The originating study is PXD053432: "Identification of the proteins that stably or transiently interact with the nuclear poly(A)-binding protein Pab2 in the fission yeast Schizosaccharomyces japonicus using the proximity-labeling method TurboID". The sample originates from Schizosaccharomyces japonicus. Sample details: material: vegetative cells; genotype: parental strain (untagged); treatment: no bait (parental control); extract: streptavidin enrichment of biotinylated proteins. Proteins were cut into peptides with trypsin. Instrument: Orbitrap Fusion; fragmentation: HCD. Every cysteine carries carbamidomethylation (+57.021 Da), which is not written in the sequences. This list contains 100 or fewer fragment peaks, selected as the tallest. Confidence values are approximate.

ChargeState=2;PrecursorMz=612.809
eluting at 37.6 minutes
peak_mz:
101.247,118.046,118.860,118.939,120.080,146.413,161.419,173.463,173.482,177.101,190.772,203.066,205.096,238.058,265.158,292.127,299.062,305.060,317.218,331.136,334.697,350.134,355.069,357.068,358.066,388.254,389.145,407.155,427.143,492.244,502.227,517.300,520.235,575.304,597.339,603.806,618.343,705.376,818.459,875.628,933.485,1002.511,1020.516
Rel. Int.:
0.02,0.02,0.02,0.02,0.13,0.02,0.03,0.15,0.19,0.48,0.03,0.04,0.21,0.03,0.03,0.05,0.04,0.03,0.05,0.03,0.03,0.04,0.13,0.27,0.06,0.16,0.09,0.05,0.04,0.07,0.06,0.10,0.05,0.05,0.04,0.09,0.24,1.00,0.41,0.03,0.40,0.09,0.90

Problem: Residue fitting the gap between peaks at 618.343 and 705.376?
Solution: Difference 87.033, in line with serine (S) (residue mass 87.032).

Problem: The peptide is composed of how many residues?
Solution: It contains 12 residues.

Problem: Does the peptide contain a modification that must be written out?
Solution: Nope.

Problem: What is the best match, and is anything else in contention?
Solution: GFSDLSTEAGLK - near certain

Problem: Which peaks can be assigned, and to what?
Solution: y3 at 317.218 | y4 at 388.254 | y5 at 517.300 | y6 at 618.343 | y7 at 705.376 | y8 at 818.459 | y9 at 933.485 | y10 at 1020.516 | b2 at 205.096 | b3 at 292.127 | b4 at 407.155 | b5 at 520.235 | y10-H2O at 1002.511 | b4-H2O at 389.145 | b5-H2O at 502.227 | a2 at 177.101 | a5 at 492.244 | precursor-H2O++ at 603.806 | int SD at 203.066 | int FSD at 350.134 | imm F at 120.080